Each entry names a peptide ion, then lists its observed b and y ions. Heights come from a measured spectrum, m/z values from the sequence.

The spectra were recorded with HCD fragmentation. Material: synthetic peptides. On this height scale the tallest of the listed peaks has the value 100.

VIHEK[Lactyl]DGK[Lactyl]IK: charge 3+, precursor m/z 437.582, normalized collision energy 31
```text
130.602,0.4 <y2^2>
147.113,59.0 <y1>
213.160,12.8 <b2>
230.660,1.4 <y3^2>
240.134,2.6 <b4^2>
259.171,0.3 <y4^2>
260.197,30.2 <y2>
340.192,6.8 <b5^2>
350.219,13.4 <b3>
397.706,3.8 <b6^2>
416.742,3.7 <y6^2>
460.313,11.0 <y3>
479.261,12.7 <b4>
517.334,49.8 <y4>
549.793,100.0 <y8^2>
606.335,77.0 <y9^2>
632.361,39.4 <y5>
679.377,2.8 <b5>
794.404,5.1 <b6>
832.477,10.0 <y6>
851.426,4.0 <b7>
961.520,32.8 <y7>
1051.542,1.6 <b8>
1098.579,2.5 <y8>
```

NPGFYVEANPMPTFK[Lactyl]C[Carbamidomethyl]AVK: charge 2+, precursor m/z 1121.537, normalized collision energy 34
```text
147.113,25.4 <y1>
212.103,100.0 <b2>
246.181,12.4 <y2>
269.124,53.2 <b3>
317.218,8.3 <y3>
416.193,26.0 <b4>
579.256,25.3 <b5>
878.404,12.4 <b8>
```

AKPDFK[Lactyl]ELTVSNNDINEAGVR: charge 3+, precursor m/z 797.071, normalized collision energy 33
```text
175.119,28.4 <y1>
200.139,26.0 <b2>
274.187,5.1 <y2>
331.209,24.1 <y3>
380.205,1.4 <b6^2>
402.246,44.5 <y4>
412.219,7.8 <b4>
444.727,2.8 <b7^2>
531.289,21.9 <y5>
551.793,4.6 <b9^2>
559.287,1.8 <b5>
644.843,1.3 <b11^2>
645.331,100.0 <y6>
758.416,66.8 <y7>
759.404,27.7 <b6>
816.399,3.3 <b14^2>
873.442,54.9 <y8>
888.446,22.9 <b7>
987.485,43.3 <y9>
989.497,2.5 <y17^2>
1001.530,19.6 <b8>
1101.528,35.8 <y10>
1102.578,26.0 <b9>
1188.560,76.8 <y11>
1201.646,12.8 <b10>
1287.629,16.8 <y12>
1388.676,6.9 <y13>
```

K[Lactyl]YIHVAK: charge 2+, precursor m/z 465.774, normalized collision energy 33
```text
147.113,72.5 <y1>
218.150,72.2 <y2>
307.668,22.2 <b4^2>
317.218,55.7 <y3>
357.203,9.6 <b5^2>
364.187,60.4 <b2>
365.716,2.1 <y6^2>
392.721,2.7 <b6^2>
454.277,71.9 <y4>
477.271,38.3 <b3>
567.361,94.4 <y5>
614.330,100.0 <b4>
713.398,32.8 <b5>
730.425,77.3 <y6>
784.435,20.7 <b6>
```

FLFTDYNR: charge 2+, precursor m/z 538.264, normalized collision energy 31
```text
175.119,18.3 <y1>
261.160,33.3 <b2>
289.162,2.4 <y2>
334.654,0.1 <y5^2>
408.188,1.1 <y6^2>
408.228,0.5 <b3>
452.225,24.1 <y3>
509.276,0.2 <b4>
567.252,21.4 <y4>
624.303,0.3 <b5>
668.300,44.2 <y5>
815.368,100.0 <y6>
928.452,12.4 <y7>
```

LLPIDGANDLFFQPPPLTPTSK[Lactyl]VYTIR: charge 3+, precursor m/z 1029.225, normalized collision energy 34
```text
175.119,15.3 <y1>
227.175,7.5 <b2>
288.203,5.9 <y2>
324.228,3.5 <b3>
552.314,6.8 <y4>
568.819,3.6 <y9^2>
619.343,7.7 <y10^2>
651.382,5.9 <y5>
724.411,10.7 <y12^2>
772.938,95.2 <y13^2>
821.464,66.8 <y14^2>
909.468,3.8 <b9>
938.531,5.1 <y7>
1022.552,4.9 <b10>
1039.578,7.3 <y8>
1136.631,100.0 <y9>
1169.620,5.5 <b11>
1237.679,25.7 <y10>
1350.763,9.1 <y11>
1447.816,62.1 <y12>
1544.868,40.5 <y13>
1641.921,41.0 <y14>
```

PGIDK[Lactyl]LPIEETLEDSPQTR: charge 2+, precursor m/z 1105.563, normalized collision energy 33
```text
155.081,7.7 <b2>
175.119,17.8 <y1>
268.166,5.4 <b3>
383.193,27.7 <b4>
501.278,6.6 <y4>
583.309,23.4 <b5>
588.310,35.3 <y5>
696.393,18.9 <b6>
1035.572,5.7 <b9>
1046.511,6.5 <y9>
1175.554,9.0 <y10>
1304.596,8.8 <y11>
1514.733,100.0 <y13>
1627.817,8.4 <y14>
```

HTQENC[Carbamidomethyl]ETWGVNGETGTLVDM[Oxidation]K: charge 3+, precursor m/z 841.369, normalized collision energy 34
```text
147.113,53.0 <y1>
239.114,29.3 <b2>
294.148,100.0 <y2>
305.633,18.7 <b5^2>
367.172,12.1 <b3>
409.175,91.4 <y3>
496.215,26.4 <b4>
508.244,65.9 <y4>
621.328,44.0 <y5>
722.375,16.5 <y6>
779.397,56.6 <y7>
880.444,76.6 <y8>
1009.487,25.2 <y9>
1066.509,58.7 <y10>
1180.551,56.4 <y11>
1193.020,17.0 <y21^2>
1243.480,46.8 <b10>
1336.641,18.9 <y13>
```